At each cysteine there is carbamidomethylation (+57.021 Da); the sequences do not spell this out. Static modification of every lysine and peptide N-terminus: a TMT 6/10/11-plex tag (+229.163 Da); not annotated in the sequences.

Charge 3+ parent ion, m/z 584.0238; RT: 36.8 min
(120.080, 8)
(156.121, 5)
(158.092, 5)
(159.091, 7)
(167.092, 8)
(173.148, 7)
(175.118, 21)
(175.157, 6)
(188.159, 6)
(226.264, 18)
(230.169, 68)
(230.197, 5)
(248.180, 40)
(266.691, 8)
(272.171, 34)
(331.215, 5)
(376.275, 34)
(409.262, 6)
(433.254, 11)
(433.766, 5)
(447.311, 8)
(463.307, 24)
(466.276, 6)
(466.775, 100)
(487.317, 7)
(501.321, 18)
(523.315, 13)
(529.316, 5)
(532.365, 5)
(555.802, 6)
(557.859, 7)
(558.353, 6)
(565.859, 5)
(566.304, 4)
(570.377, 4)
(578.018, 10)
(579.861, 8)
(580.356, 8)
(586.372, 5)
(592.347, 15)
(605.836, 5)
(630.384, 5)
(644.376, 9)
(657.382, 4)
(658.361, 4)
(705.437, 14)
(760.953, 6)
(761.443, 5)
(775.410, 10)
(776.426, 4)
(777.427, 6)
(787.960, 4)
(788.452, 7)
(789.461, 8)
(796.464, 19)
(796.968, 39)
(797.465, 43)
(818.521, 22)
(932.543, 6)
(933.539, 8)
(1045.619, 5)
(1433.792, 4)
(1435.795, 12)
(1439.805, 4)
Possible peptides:
1) TKEDILESK [0.99]
Cleavages seen: 7 of 8
Source protein: Shugoshin 1 (SGO1, Q5FBB7)
Protein positions: 268-276
Taxon: Homo sapiens
Order not fixed by the main ion series: K2-E3
Fragment matches:
whole tag 230.169
b(1) 331.215
y(1) 376.275
b(3)(2+) 409.262
y(2) 463.307
b(4)(2+) 466.775
b(5)(2+) 523.315
p-H2O(3+) 578.018
b(6)(2+) 579.861
y(3) 592.347
b(7)(2+) 644.376
y(4) 705.437
y(5) 818.521
b(4) 932.543
y(6) 933.539
b(5) 1045.619

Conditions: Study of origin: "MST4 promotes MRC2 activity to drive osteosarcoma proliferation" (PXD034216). Material from Homo sapiens was analysed. Sample conditions: strain: SaOS-2; material: osteosarcoma cells; tmt mix: MST4 overexpression and empty vector control, three replicates each. The digesting enzyme was trypsin. Spectra were recorded on Orbitrap Fusion using HCD fragmentation.